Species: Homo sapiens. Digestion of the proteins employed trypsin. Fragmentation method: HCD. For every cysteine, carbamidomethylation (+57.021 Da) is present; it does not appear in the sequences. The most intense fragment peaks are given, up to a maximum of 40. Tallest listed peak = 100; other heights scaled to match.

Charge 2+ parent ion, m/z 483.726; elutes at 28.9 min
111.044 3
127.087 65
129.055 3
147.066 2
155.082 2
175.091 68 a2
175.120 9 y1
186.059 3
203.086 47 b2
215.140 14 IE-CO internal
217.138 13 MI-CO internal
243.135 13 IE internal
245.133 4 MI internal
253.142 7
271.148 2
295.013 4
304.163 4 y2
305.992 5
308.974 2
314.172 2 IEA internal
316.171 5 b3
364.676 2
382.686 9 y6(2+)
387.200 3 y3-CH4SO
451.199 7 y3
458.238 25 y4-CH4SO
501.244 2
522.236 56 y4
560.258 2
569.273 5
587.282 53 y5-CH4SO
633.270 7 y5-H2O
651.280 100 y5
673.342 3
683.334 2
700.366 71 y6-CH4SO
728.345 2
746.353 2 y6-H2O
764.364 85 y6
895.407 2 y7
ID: AMIEAM(ox)ER (high, 99%)
Formula: C38H67N11O14S2
Monoisotopic mass: 965.4310 Da
Explained intensity: 84%
Bond coverage: 7 of 7
Species: Homo sapiens
Order not shown by the fragments: none